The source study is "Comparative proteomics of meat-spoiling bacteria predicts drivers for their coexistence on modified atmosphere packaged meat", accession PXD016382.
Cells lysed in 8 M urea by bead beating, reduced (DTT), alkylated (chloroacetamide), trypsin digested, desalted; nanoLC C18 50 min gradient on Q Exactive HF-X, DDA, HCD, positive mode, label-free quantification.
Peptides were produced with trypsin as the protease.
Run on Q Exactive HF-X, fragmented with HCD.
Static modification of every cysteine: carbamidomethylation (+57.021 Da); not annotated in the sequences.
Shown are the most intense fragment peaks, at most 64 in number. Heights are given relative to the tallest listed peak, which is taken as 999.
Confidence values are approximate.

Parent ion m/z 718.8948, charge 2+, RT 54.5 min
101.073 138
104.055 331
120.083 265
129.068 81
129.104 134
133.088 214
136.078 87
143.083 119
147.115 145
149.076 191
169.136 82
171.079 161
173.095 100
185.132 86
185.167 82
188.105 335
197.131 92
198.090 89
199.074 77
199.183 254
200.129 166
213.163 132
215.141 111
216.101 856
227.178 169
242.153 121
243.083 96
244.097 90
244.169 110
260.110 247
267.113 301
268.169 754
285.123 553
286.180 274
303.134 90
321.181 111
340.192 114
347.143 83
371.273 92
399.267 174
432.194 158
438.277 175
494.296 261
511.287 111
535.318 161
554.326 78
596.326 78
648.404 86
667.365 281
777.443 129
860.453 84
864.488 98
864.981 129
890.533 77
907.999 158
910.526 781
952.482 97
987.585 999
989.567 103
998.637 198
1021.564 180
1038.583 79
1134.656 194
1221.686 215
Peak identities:
- y1 +K, 147.115
- y3 +SS, 321.181
- y5 +TI, 535.318
- y6 +I, 648.404
- y7 +E, 777.443
- y8 +L, 890.533
- y9 +P, 987.585
- y9 2+, 494.296
- y10 +F, 1134.656
- y11 +S, 1221.686
- b2 +NT, 216.101
- b3 +S, 303.134
- y1-H2O, 129.104
- b2-H2O, 198.090
- b2-NH3, 199.074
- b3-H2O, 285.123
- b4-H2O, 432.194
- a2, 188.105
- internal PLE, 340.192
- internal PLEIT, 554.326
- immonium F, 120.083
Call: NTSFPLEITISSK
Reliability: 0.99
Runners-up: -
Source protein: DNA replication and repair protein RecF (recF, A0A2R8A4S7); Location: 78-90; Species: Carnobacterium divergens; Order not shown by the fragments: N1-T2, T9-I10